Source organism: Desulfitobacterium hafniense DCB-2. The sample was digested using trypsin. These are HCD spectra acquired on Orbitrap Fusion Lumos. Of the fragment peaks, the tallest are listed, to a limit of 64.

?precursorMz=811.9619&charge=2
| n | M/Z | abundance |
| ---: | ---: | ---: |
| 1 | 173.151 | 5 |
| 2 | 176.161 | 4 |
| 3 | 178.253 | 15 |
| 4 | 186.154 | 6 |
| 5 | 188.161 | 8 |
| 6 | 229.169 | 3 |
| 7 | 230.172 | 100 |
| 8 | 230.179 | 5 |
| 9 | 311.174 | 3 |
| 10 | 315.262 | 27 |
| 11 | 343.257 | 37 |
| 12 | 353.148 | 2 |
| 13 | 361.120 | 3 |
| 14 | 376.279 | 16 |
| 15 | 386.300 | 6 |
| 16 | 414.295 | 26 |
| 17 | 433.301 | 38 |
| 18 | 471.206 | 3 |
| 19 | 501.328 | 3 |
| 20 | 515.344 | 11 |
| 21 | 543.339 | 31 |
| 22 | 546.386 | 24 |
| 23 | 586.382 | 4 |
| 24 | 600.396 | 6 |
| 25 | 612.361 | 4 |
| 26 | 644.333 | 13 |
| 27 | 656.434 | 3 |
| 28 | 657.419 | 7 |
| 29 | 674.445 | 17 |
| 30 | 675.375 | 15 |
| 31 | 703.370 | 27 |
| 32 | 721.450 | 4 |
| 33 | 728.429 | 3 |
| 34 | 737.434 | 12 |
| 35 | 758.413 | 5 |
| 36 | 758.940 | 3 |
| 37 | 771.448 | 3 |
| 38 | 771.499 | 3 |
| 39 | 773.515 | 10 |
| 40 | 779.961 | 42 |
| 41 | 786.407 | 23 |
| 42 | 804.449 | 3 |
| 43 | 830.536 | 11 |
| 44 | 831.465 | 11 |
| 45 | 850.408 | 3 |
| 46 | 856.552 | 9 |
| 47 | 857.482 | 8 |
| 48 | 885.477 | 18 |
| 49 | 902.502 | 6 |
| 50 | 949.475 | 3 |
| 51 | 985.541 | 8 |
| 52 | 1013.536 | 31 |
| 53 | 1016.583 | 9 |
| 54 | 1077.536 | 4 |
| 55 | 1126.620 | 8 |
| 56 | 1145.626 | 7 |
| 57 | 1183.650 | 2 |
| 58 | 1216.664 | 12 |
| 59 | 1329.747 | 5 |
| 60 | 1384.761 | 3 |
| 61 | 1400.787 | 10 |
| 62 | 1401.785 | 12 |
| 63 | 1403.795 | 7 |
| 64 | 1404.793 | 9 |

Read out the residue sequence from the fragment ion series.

Converting the precursor at m/z 811.9619 (2+) to neutral mass gives 1621.909 Da.

The y-ion series, read from the C-terminus, with a start of 19.018 (water plus a proton):
y1 376.279: +357.261 = K(+229.16)
y2 433.301: +57.022 = G
y3 546.386: +113.085 = L/I
y4 674.445: +128.059 = Q
y5 773.515: +99.070 = V
The whole peptide (MH+) lies 849.40 above the last y ion, matching an unassigned stretch

b series, N-terminal residue first, counted from a proton (1.007):
b1 343.257: +342.250 = L/I with the terminal +229.16
b2 414.295: +71.038 = A
b3 543.339: +129.044 = E
b4 703.370: +160.031 = C(+57.02)
b5 850.408: +147.038 = M(+15.99)
b6 949.475: +99.067 = V
b7 1077.536: +128.061 = Q
Step from the last b ion to MH+ less water: 527.37 = an unassigned stretch

Peptide: [TMT6plex]-LAEC[Carbamidomethyl]M[Oxidation]VQIGK[TMT6plex] | calculated mass: 1621.894 Da. The steps do not tell L from I, so the letters chosen there are not shown by the ladders.

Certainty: very high, 99%
Identified fragments:
376.279: y1
433.301: y2
546.386: y3
674.445: y4
773.515: y5
343.257: b1
414.295: b2
543.339: b3
703.370: b4
850.408: b5
949.475: b6
1077.536: b7
656.434: y4-H2O
657.419: y4-NH3
856.552: y6-CH4SO
1016.583: y7-CH4SO
1145.626: y8-CH4SO
1216.664: y9-CH4SO
786.407: b5-CH4SO
885.477: b6-CH4SO
1013.536: b7-CH4SO
1126.620: b8-CH4SO
1183.650: b9-CH4SO
315.262: a1
386.300: a2
515.344: a3
675.375: a4
779.961: prec-CH4SO^2
361.120: int(AEC[Carbamidomethyl])
230.172: cleaved tag